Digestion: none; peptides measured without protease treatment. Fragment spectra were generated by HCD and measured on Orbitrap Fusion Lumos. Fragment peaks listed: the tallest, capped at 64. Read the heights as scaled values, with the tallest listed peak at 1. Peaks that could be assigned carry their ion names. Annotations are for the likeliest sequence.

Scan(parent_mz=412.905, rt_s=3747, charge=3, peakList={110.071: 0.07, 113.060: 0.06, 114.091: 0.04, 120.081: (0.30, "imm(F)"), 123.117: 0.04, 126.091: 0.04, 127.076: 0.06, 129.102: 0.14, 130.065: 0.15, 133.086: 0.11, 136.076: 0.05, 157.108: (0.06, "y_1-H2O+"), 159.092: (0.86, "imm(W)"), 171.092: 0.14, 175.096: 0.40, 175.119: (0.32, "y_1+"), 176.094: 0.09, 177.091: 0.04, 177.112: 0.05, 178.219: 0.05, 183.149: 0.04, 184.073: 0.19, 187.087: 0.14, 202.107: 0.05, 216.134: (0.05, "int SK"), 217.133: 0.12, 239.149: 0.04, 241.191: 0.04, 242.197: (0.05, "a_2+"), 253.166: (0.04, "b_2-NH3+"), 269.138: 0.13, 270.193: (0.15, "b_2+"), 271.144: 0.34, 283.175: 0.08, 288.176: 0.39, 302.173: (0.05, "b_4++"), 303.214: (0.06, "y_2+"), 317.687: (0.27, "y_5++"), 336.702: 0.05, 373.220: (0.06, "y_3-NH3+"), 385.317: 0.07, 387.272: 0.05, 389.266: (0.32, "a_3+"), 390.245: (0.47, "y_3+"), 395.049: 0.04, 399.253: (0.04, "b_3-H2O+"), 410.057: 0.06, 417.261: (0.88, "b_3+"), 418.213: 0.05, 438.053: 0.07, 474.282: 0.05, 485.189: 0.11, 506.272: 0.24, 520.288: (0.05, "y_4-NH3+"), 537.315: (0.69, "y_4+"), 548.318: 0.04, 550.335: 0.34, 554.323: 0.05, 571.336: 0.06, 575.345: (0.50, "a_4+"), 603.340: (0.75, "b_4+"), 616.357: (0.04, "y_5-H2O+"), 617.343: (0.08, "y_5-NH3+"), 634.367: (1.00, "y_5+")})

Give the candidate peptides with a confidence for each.
RLFWPFSKR
P(correct): 99%
Next best: none close

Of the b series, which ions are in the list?
b2, b3 and b4.

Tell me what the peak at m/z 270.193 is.
m/z 270.193 is due to b_2+, that is, the first 2 residues (RL), charge 1+.

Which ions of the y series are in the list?
y1, y2, y3, y4 and y5.